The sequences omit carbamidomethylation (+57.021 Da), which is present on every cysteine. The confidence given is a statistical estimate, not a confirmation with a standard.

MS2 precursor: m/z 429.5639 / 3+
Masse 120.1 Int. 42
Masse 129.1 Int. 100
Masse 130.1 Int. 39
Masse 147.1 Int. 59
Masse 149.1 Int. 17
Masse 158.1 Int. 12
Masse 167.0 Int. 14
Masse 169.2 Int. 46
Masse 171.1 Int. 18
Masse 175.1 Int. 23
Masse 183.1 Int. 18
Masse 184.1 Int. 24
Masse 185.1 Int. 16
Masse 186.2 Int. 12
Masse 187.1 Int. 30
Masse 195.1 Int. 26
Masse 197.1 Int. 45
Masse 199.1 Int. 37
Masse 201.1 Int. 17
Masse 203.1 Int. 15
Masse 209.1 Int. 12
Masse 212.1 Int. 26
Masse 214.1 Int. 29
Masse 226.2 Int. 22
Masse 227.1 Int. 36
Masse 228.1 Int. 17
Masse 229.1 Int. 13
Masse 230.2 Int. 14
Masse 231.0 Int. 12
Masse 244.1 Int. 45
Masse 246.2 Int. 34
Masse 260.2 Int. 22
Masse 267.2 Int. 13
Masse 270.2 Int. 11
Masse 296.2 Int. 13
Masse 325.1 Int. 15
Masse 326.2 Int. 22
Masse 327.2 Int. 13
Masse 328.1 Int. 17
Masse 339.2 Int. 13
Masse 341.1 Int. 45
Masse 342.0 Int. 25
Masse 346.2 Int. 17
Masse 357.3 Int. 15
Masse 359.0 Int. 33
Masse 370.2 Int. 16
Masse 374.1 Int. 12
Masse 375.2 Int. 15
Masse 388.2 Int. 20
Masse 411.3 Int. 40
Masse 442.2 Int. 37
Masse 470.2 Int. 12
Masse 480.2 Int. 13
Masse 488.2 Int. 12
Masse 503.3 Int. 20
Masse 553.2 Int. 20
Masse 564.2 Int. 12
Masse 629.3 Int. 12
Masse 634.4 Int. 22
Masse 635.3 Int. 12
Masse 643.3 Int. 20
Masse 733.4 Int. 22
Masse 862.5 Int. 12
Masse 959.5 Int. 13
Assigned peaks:
y1-H2O 129.1
y1 147.1
b2-NH3 197.1
b2 214.1
y2 260.2
b3 328.1
y3 388.2
y8 2+ 480.2
y4 503.3
y5 634.4
y6 733.4
y7 862.5
y8 959.5
Candidate sequences:
1. VNNPEVMDKLK [firm]
PTMs: none
Elemental formula: C55H95N15O18S
Error: -0.1 ppm
Backbone bonds with an ion: 9 of 10
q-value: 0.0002
From protein: Thiosulfate-binding protein (cysP, P16700)
Location: 287-297
Residues whose order the peaks leave open: V1-N2

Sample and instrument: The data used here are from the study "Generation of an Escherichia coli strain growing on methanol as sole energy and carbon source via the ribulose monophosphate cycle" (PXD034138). Taxonomy: Escherichia coli. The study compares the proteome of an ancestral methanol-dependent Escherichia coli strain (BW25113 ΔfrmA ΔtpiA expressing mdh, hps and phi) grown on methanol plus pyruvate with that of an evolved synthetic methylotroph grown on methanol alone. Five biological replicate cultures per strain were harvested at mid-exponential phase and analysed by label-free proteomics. Recorded for this sample: material: cells. The enzyme used for digestion was trypsin. Run on Orbitrap Fusion Lumos. Fragment m/z values are accurate only to about 0.5.